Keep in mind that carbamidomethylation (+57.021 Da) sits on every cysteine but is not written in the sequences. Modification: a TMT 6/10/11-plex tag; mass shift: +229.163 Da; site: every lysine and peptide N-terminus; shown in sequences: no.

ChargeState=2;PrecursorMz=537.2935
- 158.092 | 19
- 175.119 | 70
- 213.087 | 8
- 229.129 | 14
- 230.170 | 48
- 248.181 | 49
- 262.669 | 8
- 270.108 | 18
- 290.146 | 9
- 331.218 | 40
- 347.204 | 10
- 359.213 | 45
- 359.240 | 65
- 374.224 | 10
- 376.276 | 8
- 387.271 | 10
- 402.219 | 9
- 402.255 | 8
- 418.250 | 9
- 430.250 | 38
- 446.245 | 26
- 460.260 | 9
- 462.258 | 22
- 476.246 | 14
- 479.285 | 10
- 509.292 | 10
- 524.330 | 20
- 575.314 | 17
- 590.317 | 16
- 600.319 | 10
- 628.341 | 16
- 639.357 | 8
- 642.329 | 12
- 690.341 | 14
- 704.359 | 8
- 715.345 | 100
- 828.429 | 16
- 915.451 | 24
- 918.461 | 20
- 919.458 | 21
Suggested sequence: ESPGDLAR
Est. probability: 0.99
Mass error: +0.8 ppm
Intensity explained: 56%
Backbone bonds with an ion: 6 of 7
Measured neutral mass: 1072.572 Da
Explained peaks: y1-NH3 (158.092) | y1 (175.119) | y2-NH3 (229.129) | tag ion (230.170) | internal PGD (270.108) | a1 (331.218) | b1 (359.213) | y3 (359.240) | a2 (418.250) | b2 (446.245) | b4 (600.319) | y6 (628.341) | b5 (715.345) | b6 (828.429)

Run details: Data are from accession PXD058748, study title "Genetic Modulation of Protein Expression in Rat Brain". Organism of origin: Rattus norvegicus. Brain proteomes of two parental rat strains and 29 HXB/BXH recombinant inbred strains were profiled by TMT-based proteomics to map genetic regulation of protein expression. Runs are fractions of pooled TMT-labelled samples, so individual strains are mixed within each run. The sample: material: whole brain. The enzyme used for digestion was trypsin. Note that the data were acquired on Orbitrap Fusion with HCD fragmentation.